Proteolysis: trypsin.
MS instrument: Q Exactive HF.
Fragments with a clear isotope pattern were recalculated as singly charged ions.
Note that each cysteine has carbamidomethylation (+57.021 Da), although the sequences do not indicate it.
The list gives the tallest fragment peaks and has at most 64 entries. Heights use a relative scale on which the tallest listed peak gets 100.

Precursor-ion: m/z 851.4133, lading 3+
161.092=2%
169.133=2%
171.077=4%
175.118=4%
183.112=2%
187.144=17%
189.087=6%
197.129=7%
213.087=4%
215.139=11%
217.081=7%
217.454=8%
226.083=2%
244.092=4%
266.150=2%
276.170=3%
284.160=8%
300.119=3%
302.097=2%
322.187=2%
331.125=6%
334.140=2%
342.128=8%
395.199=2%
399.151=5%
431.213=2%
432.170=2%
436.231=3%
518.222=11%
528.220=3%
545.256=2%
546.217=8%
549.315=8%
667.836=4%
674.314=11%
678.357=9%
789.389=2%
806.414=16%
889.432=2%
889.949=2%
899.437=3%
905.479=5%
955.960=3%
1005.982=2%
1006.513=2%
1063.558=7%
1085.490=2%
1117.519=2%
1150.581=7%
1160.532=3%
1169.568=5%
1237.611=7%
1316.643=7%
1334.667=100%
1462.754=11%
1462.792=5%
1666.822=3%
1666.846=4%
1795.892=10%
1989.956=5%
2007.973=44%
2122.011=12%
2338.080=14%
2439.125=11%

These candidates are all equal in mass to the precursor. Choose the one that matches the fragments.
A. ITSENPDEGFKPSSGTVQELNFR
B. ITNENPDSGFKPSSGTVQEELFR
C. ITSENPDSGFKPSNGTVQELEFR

Answer A: ITSENPDEGFKPSSGTVQELNFR. b and y ions matched in the spectrum: 24 for A, 6 for B and 12 for C.

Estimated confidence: very strong, 99%
Fragment annotation: 161.09 int(TS-28); 171.08 int(TS-18); 175.12 y1; 187.14 a2; 189.09 int(TS); 197.13 b2-18; 213.09 int(PD); 215.14 b2; 217.08 int(SE); 226.08 int(EN-18); 244.09 int(EN); 276.17 int(FK); 284.16 b3-18; 302.10 int(DEG); 322.19 y2; 331.13 int(SEN); 334.14 int(EGF); 342.13 int(PDE); 395.20 y6-17^2; 399.15 int(PDEG); 431.21 b4; 432.17 int(TSEN); 436.23 y3; 528.22 b5-17; 545.26 b5; 546.22 int(PDEGF); 549.32 y4; 667.84 y12^2; 674.31 int(PDEGFK); 678.36 y5; 789.39 y6-17; 806.41 y6; 889.43 y16-18^2; 889.95 y16-17^2; 905.48 y7; 955.96 y17^2; 1006.51 y8; 1063.56 y9; 1117.52 y20-17^2; 1150.58 y10; 1160.53 y21-18^2; 1237.61 y11; 1316.64 y12-18; 1334.67 y12; 1462.75 y13; 1666.85 y15; 1795.89 y16; 1989.96 y18-18; 2007.97 y18; 2122.01 y19; 2338.08 y21; 2439.13 y22